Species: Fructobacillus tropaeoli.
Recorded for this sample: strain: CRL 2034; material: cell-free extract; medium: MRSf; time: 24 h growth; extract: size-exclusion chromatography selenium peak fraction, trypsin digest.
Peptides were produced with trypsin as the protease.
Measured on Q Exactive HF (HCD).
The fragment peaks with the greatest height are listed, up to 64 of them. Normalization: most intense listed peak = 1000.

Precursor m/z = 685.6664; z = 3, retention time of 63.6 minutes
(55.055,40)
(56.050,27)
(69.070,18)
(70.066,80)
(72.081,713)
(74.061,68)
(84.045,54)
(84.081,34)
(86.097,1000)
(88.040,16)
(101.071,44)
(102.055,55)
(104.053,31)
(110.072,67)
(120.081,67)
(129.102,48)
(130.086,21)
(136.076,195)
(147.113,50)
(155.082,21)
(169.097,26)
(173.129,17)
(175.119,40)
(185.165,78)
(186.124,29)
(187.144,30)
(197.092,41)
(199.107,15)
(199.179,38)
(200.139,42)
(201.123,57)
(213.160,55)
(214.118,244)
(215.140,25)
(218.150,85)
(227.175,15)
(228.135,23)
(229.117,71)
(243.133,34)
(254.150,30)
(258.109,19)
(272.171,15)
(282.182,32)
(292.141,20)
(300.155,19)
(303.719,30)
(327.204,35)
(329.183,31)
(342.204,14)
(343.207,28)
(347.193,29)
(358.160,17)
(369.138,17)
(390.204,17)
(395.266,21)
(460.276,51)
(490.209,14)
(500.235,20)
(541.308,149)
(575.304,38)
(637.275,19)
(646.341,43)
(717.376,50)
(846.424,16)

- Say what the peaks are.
  147.113 = y(1) +K, 74.061 = y(1)²⁺, 218.150 = y(2) +A, 347.193 = y(3) +E, 460.276 = y(4) +L, 575.304 = y(5) +D, 646.341 = y(6) +A, 717.376 = y(7) +A, 846.424 = y(8) +E, 637.275 = b(6), 129.102 = y(1)-H2O, 130.086 = y(1)-NH3, 200.139 = y(2)-H2O, 201.123 = y(2)-NH3, 329.183 = y(3)-H2O, 490.209 = b(9)-H2O²⁺, 84.045 = a(1), 254.150 = a(3), 185.165 = int LV-CO, 187.144 = int TL-CO, 213.160 = int LV, 215.140 = int TL, 229.117 = int VE, 243.133 = int LE, 258.109 = int AAD, 300.155 = int VEA, 342.204 = int LVE, 358.160 = int DLE, 72.081 = V immonium, 84.081 = K-NH3 immonium, 86.097 = L/I immonium, 88.040 = D immonium, 101.071 = Q immonium, 102.055 = E immonium, 104.053 = M immonium, 110.072 = H immonium

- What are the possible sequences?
  [Gln->pyro-Glu]-QGISMHMQTLVEAADLEAK
ID confidence: 99%